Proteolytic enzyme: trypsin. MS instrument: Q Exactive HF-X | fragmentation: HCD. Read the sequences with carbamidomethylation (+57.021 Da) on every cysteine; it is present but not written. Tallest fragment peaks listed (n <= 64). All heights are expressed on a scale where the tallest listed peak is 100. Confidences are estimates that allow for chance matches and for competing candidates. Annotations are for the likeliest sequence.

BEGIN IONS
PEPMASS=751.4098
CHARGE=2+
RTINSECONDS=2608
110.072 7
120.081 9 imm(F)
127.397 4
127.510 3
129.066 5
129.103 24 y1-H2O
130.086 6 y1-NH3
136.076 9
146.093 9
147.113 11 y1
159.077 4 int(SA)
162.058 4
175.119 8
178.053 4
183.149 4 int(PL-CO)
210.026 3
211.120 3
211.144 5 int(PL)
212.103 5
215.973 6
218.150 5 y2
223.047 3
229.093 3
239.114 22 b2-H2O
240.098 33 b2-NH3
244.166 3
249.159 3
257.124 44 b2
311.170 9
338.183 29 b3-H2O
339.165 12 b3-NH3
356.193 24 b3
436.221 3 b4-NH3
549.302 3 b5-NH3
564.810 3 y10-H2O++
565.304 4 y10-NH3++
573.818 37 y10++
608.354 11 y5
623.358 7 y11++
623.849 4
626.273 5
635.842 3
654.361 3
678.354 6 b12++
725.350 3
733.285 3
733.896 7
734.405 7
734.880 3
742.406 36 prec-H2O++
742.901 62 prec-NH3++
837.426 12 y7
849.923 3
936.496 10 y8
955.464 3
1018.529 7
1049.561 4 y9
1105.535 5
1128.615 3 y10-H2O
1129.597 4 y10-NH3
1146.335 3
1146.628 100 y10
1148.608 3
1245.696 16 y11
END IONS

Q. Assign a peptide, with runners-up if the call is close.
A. QQVPLVNDRFSAK
How sure: 99%

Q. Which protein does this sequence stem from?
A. Cytochrome b559 subunit alpha (psbE, D1J7D5), residues 62 to 74.

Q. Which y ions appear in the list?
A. y1, y2, y5, y7, y8, y9, y10 and y11.

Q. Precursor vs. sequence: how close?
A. The m/z calculates to 751.4097, so the error is +0.1 ppm.